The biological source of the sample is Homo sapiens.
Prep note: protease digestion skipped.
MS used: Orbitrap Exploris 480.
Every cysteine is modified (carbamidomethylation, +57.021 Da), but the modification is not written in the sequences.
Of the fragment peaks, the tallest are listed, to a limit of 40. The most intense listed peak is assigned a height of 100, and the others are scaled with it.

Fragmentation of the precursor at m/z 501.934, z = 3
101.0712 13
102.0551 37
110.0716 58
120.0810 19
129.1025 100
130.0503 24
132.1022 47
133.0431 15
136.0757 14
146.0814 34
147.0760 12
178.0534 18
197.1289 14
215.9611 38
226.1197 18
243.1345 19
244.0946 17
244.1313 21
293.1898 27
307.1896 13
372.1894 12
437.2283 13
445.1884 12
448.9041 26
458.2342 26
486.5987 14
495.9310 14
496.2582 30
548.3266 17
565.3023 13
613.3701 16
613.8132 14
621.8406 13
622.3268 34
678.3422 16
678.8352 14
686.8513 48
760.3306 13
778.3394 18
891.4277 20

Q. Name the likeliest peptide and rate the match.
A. DKQKILDKCNEI (secure)

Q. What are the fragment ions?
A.
y1+ 132.1022
y6+ 778.3394
y7+ 891.4277
b2+ 244.1313
b3+ 372.1894
b5+ 613.3701
b5++ 307.1896
b9++ 565.3023
b10++ 622.3268
b11++ 686.8513
y2-H2O+ 243.1345
y6-H2O+ 760.3306
y10-H2O++ 621.8406
b2-H2O+ 226.1197
b10-NH3++ 613.8132
b11-NH3++ 678.3422
parent-H2O+++ 495.9310
parent-NH3+++ 496.2582
int NE 244.0946
immonium Q 101.0712
immonium E 102.0551
immonium C(cam) 133.0431